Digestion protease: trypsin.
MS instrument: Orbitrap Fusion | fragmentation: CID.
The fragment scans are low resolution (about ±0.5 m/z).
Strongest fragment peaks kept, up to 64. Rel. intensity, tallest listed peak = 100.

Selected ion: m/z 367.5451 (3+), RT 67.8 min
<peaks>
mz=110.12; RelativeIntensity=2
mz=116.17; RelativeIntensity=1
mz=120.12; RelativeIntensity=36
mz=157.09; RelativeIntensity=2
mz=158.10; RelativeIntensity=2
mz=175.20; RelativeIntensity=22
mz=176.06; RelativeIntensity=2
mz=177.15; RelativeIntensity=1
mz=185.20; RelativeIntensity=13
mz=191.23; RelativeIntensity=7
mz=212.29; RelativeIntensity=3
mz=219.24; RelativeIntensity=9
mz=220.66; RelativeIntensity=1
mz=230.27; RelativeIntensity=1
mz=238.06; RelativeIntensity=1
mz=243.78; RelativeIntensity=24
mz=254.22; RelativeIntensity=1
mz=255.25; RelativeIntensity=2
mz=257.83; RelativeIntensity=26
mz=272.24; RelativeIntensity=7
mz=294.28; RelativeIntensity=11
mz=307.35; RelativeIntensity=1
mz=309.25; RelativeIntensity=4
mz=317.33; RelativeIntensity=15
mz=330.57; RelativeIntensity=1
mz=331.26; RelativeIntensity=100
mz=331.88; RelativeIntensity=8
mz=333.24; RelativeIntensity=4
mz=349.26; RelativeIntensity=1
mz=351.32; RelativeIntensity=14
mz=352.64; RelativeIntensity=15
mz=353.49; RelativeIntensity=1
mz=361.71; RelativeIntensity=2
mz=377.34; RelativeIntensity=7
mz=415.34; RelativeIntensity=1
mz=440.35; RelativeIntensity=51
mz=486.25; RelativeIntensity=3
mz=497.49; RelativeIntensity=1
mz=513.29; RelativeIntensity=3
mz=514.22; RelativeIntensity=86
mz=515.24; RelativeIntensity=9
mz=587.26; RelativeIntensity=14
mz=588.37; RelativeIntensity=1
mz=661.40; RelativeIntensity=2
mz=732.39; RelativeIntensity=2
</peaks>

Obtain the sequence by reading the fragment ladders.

Since the precursor at m/z 367.5451 has charge 3+, its neutral mass is 1099.613 Da.

y series from the C-terminal end, starting value H2O + H+ (19.018):
y1 175.20: +156.18 = R
y2 272.24: +97.04 = P
y4 440.35: +168.11 = a gap (could be A + P, in either order)
y5 587.26: +146.91 = F
Mass difference, last y ion to MH+: 513.36 = a gap (could be F + H, or H + M(+15.99), or Q + R, after taking off the terminal +229.16, in either order)

b-ion ladder, read starting at the N-terminus, from a single proton (1.007):
b1 377.34: +376.33 = F with the terminal +229.16
b2 514.22: +136.88 = H
b3 661.40: +147.18 = F
b4 732.39: +70.99 = A
From the last b ion to the whole peptide (MH+, less water): 350.22 = a gap (residues unknown)

The complement of y 272.24 lies 97.00 from b 732.39: P

Match: [TMT6plex]-FHFAPPR, calculated mass 1099.613 Da.

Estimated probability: 99%
Ions assigned:
- b3(2+), 331.26
- b2, 514.22
- y4, 440.35
- Imm-F, 120.12
- b2(2+), 257.83
- y1, 175.20
- y5, 587.26
- y3-H2O, 351.32
- y3(2+), 185.20
- y5(2+), 294.28
- b2+i, 515.24
- b1, 377.34
- y2, 272.24
- Imm-H, 110.12
- b4, 732.39
- b3, 661.40
- y1-NH3, 158.10
- y5+i, 588.37